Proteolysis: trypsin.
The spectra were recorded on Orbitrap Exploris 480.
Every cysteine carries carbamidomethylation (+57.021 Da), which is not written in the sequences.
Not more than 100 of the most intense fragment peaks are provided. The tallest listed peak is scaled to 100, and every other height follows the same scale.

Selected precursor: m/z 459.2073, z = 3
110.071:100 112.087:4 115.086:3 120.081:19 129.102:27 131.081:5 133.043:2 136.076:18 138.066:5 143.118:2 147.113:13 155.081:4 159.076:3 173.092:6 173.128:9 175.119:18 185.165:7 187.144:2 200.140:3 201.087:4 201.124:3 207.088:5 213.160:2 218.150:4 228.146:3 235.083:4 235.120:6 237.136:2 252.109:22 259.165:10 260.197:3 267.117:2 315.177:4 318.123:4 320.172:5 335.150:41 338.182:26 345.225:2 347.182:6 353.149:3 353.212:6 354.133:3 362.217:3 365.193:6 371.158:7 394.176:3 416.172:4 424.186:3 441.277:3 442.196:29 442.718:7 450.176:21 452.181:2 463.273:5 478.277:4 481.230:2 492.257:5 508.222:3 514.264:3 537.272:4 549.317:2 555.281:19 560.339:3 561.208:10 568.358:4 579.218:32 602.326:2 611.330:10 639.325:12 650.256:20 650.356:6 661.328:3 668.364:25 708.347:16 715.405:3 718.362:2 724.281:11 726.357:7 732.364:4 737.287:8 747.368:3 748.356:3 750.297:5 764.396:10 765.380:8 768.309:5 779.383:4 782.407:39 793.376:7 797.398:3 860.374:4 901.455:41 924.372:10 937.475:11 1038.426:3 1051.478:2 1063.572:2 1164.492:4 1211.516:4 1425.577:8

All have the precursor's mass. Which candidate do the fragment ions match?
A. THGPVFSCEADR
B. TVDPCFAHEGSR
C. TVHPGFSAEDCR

The answer is TVHPGFSAEDCR, option C. The b and y ion matches total 8 for A, 2 for B and 13 for C.

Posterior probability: 99%
Peak identities: {"immonium H": 110.071, "immonium R-NH3": 112.087, "immonium F": 120.081, "int. SA-CO": 131.081, "immonium C(cam)": 133.043, "int. PG": 155.081, "int. SA": 159.076, "int. AE-CO": 173.092, "a2": 173.128, "y1": 175.119, "int. AE": 201.087, "b2": 201.124, "int. HP": 235.120, "int. VH": 237.136, "y2-NH3": 318.123, "y2": 335.150, "b3": 338.182, "y3": 450.176, "b5": 492.257, "y4-H2O": 561.208, "y4": 579.218, "a6": 611.330, "b6": 639.325, "y5": 650.256, "b7-H2O": 708.347, "b7": 726.357, "y6": 737.287, "b8-H2O": 779.383, "b8": 797.398, "y9": 1038.426}